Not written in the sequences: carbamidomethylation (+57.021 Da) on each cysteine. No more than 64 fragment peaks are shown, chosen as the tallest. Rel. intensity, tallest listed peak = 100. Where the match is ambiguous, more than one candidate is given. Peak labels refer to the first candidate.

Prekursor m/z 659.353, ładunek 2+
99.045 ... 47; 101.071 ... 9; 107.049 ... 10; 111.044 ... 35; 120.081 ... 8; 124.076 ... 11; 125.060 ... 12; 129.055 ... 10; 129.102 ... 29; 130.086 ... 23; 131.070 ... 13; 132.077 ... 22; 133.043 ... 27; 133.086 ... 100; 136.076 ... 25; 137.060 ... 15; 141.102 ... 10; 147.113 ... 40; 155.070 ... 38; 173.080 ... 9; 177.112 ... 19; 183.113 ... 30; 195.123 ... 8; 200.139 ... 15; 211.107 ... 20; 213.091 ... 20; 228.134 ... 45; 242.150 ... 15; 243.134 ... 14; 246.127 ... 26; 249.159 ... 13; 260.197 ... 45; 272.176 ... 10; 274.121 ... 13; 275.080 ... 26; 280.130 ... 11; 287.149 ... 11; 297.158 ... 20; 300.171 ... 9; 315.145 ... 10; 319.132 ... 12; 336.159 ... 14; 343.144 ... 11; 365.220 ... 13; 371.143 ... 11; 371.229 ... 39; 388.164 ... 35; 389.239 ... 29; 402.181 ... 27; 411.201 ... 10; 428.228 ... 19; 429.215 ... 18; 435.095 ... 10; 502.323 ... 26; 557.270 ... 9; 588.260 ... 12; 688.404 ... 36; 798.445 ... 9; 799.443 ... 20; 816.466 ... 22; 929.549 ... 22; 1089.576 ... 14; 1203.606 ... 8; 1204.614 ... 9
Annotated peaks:
147.113 y1 +K
260.197 y2 +L
389.239 y3 +E
502.323 y4 +I
688.404 y5 +W
816.466 y6 +Q
929.549 y7 +L
1089.576 y8 +C
228.134 b2 +IN
388.164 b3 +C
129.102 y1-H2O
130.086 y1-NH3
371.229 y3-H2O
798.445 y6-H2O
211.107 b2-NH3
200.139 a2
402.181 CLQ internal
411.201 WIE-H2O internal
428.228 LQW internal
429.215 WIE internal
557.270 QWIE internal
588.260 CLQW internal
101.071 Imm-Q
133.043 Imm-C(cam)
799.443 y6-H2O 13C
Candidate peptides:
- INCLQWIELK via the M+1 peak (0.90)
Mods: only the fixed ones; Monoisotopic mass: 1315.6958 Da; Matched intensity: 46%; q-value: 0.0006; Source protein: Vacuolar protein sorting-associated protein 9, putative (PF3D7_0815800, Q8IAZ5); Position in protein: 1411-1420; Species: Plasmodium falciparum; Measured neutral mass: 1316.691 Da (M+1 peak); Order not fixed by the main ion series: I1-N2

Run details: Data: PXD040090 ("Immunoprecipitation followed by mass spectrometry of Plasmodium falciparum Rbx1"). The sample was obtained from Plasmodium falciparum 3D7. Interaction partners of the Plasmodium falciparum RING-box protein Rbx1 were identified by Myc-Trap immunoprecipitation from parasites episomally expressing myc-tagged PfRbx1. Wild type D10 parasites processed the same way served as the control, with three experiments each. Recorded for this sample: treatment: Myc-Trap immunoprecipitation; extract: anti-Myc immunoprecipitate eluate. Proteins were proteolysed with trypsin. Spectra from Q Exactive HF, fragmentation method HCD.